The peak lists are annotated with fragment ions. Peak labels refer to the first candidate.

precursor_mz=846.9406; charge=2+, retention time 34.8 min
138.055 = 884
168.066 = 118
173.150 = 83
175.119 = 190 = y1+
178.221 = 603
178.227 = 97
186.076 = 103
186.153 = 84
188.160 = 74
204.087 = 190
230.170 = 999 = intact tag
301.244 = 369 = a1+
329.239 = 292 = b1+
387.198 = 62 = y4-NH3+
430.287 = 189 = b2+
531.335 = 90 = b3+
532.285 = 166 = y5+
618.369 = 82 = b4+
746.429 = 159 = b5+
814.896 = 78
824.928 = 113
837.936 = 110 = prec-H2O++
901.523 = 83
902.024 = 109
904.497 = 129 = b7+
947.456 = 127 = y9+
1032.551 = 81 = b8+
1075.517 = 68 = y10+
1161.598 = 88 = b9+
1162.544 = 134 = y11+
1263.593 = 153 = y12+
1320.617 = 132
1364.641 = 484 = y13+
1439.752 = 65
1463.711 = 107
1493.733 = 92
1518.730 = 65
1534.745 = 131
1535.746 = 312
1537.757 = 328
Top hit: (+229.16)-VTTSQTGQEQGTAR, probability 0.99
Formula: C65[13C]4H118N21[15N]O27
Monoisotopic mass: 1691.8641 Da
Precursor mass error: +1.5 ppm
Explained intensity: 51%
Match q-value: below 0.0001

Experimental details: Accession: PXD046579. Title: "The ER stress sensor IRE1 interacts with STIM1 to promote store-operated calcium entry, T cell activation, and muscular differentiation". Organism of origin: Mus musculus. Conditions of this sample: strain: mouse embryonic fibroblasts; material: cells; medium: 25 mM glucose medium; extract: Fe-NTA phosphopeptide enrichment; mixed genotypes: IRE1 knockout and IRE1 knockout with IRE1-HA re-expression. Digestion was done with trypsin. The fragmentation method was HCD, and the measurements were made on Orbitrap Fusion Lumos.